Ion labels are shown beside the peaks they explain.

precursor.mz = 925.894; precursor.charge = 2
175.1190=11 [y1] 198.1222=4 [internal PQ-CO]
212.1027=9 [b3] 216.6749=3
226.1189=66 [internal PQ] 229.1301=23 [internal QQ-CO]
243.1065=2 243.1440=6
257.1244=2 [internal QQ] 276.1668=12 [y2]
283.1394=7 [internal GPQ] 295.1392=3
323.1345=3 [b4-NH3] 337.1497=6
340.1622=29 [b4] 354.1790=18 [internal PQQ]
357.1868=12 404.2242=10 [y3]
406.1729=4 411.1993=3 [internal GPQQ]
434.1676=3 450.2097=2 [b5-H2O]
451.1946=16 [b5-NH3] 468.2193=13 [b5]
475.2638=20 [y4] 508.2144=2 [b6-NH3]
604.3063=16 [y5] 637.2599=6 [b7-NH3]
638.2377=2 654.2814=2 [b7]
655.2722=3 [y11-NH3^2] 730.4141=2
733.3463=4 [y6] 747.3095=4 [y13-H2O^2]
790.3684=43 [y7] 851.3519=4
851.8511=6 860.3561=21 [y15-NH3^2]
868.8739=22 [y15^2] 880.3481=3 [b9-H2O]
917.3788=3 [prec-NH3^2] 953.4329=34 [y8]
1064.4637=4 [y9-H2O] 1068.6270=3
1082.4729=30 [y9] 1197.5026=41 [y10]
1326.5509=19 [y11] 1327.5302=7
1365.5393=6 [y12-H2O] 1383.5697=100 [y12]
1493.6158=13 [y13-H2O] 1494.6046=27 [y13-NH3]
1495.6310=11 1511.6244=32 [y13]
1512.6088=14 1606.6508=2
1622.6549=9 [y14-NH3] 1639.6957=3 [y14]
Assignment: GGPQQGEDEYGEEAQTR, near certain
Chemical formula: C74H111N23O33
Calculated monoisotopic mass: 1849.7715 Da
Share of listed intensity explained: 89%
From protein: Uncharacterized protein (FRAAL1218, Q0RRE0)

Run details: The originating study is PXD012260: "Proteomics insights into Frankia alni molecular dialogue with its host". Origin (species): Frankia alni ACN14a. Sample conditions: strain: ACN14a. Proteolysis: trypsin. The mass spectrometer was Q Exactive.